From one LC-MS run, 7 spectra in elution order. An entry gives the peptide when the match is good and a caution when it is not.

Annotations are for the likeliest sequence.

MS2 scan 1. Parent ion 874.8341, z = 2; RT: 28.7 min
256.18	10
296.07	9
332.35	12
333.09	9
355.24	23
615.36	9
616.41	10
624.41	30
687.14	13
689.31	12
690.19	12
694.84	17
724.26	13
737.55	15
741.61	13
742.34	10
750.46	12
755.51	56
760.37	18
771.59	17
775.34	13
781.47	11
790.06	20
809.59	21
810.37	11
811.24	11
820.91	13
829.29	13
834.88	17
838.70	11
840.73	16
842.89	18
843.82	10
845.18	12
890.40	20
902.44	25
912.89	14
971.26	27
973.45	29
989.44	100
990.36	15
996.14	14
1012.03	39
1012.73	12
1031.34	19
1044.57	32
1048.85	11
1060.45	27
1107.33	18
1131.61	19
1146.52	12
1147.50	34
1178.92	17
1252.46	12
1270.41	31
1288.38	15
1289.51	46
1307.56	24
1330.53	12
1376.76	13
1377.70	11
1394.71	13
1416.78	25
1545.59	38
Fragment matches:
333.09 y3
355.24 b4
624.41 y5
689.31 b7
742.34 b8-H2O
755.51 y6
760.37 b8
829.29 b9-H2O
902.44 y7
989.44 y8
990.36 y8 13C
1060.45 y9
1107.33 b11-H2O
1147.50 y10
1270.41 b12-H2O
1288.38 b12
1289.51 y11-H2O
1307.56 y11
1394.71 y12
1545.59 b14
Match: AD(-h2o)GESC(cam)SASM(ox)MYQEGK, probability 0.45 / AD(-h2o)GESC(cam)SASMM(ox)YQEGK, probability 0.15 / ADGE(-h2o)SC(cam)SASM(ox)MYQEGK, probability 0.15 / ADGES(-h2o)C(cam)SASM(ox)MYQEGK, probability 0.10
Same sequence; the site is what is uncertain.
Protein match: Antithrombin-III (SERPINC1, P01008) | Position in protein: 274-289

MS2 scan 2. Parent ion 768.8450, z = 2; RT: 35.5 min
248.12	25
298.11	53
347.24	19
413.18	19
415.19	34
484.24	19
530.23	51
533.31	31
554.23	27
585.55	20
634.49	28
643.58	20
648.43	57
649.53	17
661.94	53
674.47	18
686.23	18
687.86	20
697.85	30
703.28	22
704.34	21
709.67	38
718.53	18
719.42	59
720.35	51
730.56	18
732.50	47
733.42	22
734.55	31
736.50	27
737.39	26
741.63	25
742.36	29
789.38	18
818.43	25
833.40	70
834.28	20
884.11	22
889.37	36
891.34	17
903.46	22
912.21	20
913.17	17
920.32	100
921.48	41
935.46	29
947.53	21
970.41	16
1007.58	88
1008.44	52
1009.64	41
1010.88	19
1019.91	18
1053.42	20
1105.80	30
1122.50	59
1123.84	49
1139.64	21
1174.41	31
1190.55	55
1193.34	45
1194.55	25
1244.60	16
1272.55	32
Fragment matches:
248.12 y2
347.24 y3
415.19 b4
530.23 b5
533.31 y4
648.43 y5
649.53 y5 13C
661.94 y12^2
686.23 b7-H2O
719.42 y6
818.43 b8
833.40 y7
834.28 y7 13C
889.37 b9
903.46 y8-NH3
920.32 y8
921.48 y8 13C
1007.58 y9
1008.44 y9 13C
1122.50 y10
1190.55 b11
1272.55 b12-NH3
Match: (fo)-VSEADSSNADWVTK, probability 0.80 / VS(fo)EADSSNADWVTK, probability 0.10
Same sequence; the site is what is uncertain.
Protein match: Complement factor B (CFB, P00751) | Position in protein: 324-337

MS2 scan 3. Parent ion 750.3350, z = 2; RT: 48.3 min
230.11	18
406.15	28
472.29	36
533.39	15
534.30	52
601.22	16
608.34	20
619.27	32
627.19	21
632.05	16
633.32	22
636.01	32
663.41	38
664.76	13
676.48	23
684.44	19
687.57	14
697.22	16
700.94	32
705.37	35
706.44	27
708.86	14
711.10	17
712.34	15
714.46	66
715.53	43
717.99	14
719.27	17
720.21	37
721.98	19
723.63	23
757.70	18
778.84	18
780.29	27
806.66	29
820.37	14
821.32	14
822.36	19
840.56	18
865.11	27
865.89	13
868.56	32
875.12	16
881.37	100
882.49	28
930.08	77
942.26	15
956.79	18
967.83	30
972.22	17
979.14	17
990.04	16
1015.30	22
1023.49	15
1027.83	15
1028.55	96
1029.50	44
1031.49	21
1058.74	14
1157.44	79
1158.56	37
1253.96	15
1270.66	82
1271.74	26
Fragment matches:
230.11 b2
406.15 y3
472.29 b4
534.30 y4
601.22 b5-H2O
619.27 b5
636.01 y10^2
663.41 y5
820.37 b7-NH3
881.37 y7
882.49 y7 13C
1028.55 y8
1029.50 y8 13C
1157.44 y9
1158.56 y9 13C
1270.66 y10
1271.74 y10 13C
Match: TQLEFMSQ(deam)QC(cam)AR, probability 0.95
PTMs: deamidation on Q8 and carbamidomethylation on C10 | Explained intensity: 42% | Backbone bonds with an ion: 7 of 11 | Protein match: A disintegrin and metalloproteinase with thrombospondin motifs 13 (ADAMTS13, Q76LX8) | Position in protein: 441-452

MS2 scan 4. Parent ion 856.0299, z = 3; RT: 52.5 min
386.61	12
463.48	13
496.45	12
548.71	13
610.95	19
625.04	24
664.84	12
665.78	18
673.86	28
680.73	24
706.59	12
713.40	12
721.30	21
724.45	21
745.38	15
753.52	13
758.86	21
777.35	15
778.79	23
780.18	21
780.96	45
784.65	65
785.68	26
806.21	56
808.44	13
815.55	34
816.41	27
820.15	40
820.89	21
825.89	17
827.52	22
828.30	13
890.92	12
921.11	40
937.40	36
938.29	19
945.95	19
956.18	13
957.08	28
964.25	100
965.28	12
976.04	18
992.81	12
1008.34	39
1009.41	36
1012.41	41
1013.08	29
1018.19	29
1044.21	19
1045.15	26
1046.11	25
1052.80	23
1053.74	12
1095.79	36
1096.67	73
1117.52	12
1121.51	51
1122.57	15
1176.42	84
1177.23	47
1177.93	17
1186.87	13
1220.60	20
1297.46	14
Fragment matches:
610.95 y10^2
664.84 b12-H2O^2
673.86 b12^2
777.35 y6
780.18 b14^2
815.55 b15^2
937.40 y7
964.25 y17^2
1008.34 y8
1052.80 b19^2
1095.79 y19^2
1121.51 y9
1122.57 y9 13C
1176.42 y20^2
1220.60 y10
Match: SQC(cam)TYSNPEGTVVLAC(cam)DQAQC(cam)R and a sodium ion in place of a proton (+21.982 Da), position not fixed by the fragments, probability 0.90
Protein match: Carboxypeptidase N subunit 2 (CPN2, P22792) | Position in protein: 479-500

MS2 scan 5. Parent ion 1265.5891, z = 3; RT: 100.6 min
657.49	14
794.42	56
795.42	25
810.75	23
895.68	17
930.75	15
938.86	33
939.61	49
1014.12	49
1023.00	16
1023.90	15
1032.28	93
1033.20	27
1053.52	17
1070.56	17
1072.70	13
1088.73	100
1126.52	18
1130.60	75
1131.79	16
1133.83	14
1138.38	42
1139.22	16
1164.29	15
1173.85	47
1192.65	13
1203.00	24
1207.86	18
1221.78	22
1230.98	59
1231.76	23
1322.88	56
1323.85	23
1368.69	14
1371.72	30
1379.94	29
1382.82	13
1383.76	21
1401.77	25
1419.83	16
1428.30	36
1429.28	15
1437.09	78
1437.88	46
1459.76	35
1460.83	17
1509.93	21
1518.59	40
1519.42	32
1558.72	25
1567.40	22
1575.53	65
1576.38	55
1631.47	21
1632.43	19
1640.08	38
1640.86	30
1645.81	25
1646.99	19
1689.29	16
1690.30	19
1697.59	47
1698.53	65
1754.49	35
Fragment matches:
657.49 y5
794.42 y6
795.42 y6 13C
810.75 y14^2
939.61 y17^2
1053.52 y9
1138.38 y21^2
1173.85 y22^2
1203.00 y33^3
1207.86 b34^3
1230.98 y23^2
1368.69 y12
1437.09 y27^2
1509.93 y28-H2O^2
1518.59 y28^2
1575.53 y29^2
1631.47 y30-H2O^2
1640.08 y30^2
1697.59 y31^2
1754.49 y32^2
Match: GMVLDENYNNLANAVISVSGIN(deam)HDVTSGDHGDYFR, probability 0.75 / GMVLDENYNNLAN(deam)AVISVSGINHDVTSGDHGDYFR, probability 0.05
Same sequence; the site is what is uncertain.

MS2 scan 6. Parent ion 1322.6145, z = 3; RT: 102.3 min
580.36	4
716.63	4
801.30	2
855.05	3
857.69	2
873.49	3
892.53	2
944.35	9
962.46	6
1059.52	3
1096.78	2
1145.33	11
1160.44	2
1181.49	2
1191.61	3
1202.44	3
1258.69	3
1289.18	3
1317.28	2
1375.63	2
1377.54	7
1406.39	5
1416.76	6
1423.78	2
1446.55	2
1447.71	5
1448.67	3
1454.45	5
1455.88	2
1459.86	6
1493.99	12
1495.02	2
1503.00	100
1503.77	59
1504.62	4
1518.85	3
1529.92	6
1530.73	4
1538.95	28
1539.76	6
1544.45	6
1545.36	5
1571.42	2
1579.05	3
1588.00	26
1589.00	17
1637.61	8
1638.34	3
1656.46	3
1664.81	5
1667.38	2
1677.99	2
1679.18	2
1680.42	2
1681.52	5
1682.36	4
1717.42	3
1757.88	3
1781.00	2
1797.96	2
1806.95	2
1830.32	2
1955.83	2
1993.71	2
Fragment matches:
580.36 y5
873.49 b9-H2O
944.35 b10-H2O
962.46 b10
1096.78 y19^2
1145.33 y20^2
1454.45 y26^2
1459.86 b28-H2O^2
1493.99 y27-H2O^2
1503.00 y27^2
1588.00 y29^2
1637.61 y30^2
1677.99 b17
1679.18 b17 13C
1781.00 y33^2
Match: C(cam)SGTEASVVAPPPVVLLPDVETPSEEDC(cam)MFGN(deam)GKGYR, probability 0.75

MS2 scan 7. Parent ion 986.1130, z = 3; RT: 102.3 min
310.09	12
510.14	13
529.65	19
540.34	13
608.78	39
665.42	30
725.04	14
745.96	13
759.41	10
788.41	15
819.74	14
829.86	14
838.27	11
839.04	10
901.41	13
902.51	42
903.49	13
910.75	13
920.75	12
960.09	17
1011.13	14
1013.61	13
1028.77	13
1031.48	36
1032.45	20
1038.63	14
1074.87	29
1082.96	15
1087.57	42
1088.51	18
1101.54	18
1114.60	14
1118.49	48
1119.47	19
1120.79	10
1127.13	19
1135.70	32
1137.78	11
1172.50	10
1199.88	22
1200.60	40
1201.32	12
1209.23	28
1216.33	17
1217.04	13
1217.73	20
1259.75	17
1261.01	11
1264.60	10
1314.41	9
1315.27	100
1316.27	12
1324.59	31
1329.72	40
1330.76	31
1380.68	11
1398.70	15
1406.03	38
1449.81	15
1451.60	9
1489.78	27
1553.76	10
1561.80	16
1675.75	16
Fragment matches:
310.09 y2
540.34 y4
608.78 b11^2
665.42 b12^2
788.41 y6
829.86 b15-NH3^2 or b15-H2O^2
838.27 b15^2
902.51 y7
1031.48 y8
1032.45 y8 13C
1082.96 y18^2
1087.57 b10-H2O
1101.54 y9-NH3
1118.49 y9
1119.47 y9 13C
1135.70 b20^2
1209.23 b21^2
1259.75 b22^2
1264.60 y10-NH3
1314.41 y22^2
1315.27 b23-H2O^2
1329.72 b12
1330.76 b12 13C
1406.03 b24^2
1489.78 b13
1675.75 b15
Match: ELSSFIDKGQE(-h2o)LC(cam)ADYSENTFTEYK, probability 0.40 / ELSSFID(-h2o)KGQELC(cam)ADYSENTFTEYK, probability 0.15 / ELSSFIDKGQELC(cam)AD(-h2o)YSENTFTEYK, probability 0.10 / ELSS(-h2o)FIDKGQELC(cam)ADYSENTFTEYK, probability 0.10
Same sequence; the site is what is uncertain.

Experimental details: The sample was obtained from Homo sapiens. Digestion was done with trypsin. The instrument in this experiment was LTQ Orbitrap Elite; ions were fragmented by CID. MS2 resolution: low (0.5 m/z tolerance).